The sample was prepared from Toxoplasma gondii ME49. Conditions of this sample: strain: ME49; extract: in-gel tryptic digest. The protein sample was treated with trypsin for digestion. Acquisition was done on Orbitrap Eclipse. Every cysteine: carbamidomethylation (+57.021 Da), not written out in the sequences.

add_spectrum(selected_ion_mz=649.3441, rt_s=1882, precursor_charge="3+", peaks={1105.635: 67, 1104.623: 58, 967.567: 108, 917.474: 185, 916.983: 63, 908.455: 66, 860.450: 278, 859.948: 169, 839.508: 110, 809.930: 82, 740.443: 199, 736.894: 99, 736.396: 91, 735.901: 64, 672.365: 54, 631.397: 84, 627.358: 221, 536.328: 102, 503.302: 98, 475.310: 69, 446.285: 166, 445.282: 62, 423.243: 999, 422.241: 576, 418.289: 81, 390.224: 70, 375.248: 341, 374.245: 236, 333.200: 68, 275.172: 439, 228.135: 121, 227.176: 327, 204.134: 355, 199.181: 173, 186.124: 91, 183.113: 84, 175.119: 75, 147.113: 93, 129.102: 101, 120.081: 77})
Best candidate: LNTEQQQHQVITTLHR 0.99
Elemental formula: C82H136N28O27
Theoretical neutral mass: 1945.0130 Da
Precursor mass error: -1.3 ppm
Bonds covered: 8 of 15
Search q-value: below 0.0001
Protein: SWI2/SNF2 ISWI-like (AT hook) (TGME49_273870, S8F5C2)
Protein positions: 394-409
Organism: Toxoplasma gondii
Measured neutral mass: 1945.010 Da
Order not fixed by the main ion series: T3-Q7, T12-H15
Identified fragments:
y1	175.119
y5	627.358
y6	740.443
y7	839.508
y8	967.567
y9	1104.623
y14++	859.948
y15++	916.983
b2	228.135
y11-NH3++	672.365
y12-H2O++	735.901
y12-NH3++	736.396
y15-NH3++	908.455
y12-NH3++ isotope	736.894
y14++ isotope	860.450
y9 isotope	1105.635